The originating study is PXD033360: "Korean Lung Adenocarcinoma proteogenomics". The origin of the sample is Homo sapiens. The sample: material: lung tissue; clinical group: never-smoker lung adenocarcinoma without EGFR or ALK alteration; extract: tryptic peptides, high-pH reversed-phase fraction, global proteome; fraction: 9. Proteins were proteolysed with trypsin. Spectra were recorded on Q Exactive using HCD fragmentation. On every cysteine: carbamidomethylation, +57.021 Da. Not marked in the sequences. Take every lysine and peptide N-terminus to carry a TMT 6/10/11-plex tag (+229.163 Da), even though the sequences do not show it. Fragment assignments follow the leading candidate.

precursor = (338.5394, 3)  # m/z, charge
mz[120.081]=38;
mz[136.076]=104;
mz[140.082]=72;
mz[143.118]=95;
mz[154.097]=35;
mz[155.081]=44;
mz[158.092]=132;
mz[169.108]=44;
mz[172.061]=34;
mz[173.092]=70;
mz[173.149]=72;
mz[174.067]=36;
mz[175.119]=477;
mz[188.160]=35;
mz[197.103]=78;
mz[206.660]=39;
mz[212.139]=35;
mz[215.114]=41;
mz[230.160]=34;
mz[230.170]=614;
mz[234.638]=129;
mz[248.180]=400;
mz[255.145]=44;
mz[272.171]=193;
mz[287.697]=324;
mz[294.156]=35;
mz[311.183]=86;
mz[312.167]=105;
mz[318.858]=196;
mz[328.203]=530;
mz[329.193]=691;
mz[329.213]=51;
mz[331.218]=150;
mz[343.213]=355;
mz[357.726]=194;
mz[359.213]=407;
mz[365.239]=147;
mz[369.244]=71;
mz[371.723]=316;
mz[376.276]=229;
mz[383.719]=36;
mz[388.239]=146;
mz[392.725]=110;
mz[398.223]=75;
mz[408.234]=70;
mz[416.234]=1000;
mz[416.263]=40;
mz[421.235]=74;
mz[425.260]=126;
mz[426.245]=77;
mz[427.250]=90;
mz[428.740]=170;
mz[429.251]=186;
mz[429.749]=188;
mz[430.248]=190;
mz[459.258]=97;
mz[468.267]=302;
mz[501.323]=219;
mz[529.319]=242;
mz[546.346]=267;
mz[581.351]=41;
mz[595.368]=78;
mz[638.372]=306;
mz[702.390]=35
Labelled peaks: internal GP = 155.081, y1-NH3 = 158.092, y1 = 175.119, tag ion = 230.170, y4-NH3^2 = 234.638, y2-NH3 = 255.145, y2 = 272.171, y3-H2O = 311.183, y3-NH3 = 312.167, y6^2 = 328.203, y3 = 329.193, a1 = 331.218, b4^2 = 343.213, b1 = 359.213, b5^2 = 371.723, a2 = 388.239, b2-H2O = 398.223, b2 = 416.234, y4-NH3 = 468.267, a3 = 501.323, b3 = 529.319, y5-NH3 = 581.351, y6-NH3 = 638.372
Proposed peptide: EGLRGPR
Chance of being right: 99%
Competing matches: n/a
Mods: only the fixed ones; Molecular formula: C40[13C]4H77N14[15N]O12; Calculated mass: 1012.5981 Da; Error: -1.7 ppm; Bond coverage: 6 of 6; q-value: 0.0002; From protein: Collagen alpha-2(I) chain (COL1A2, P08123); Taxon: Homo sapiens; Order taken from the database: none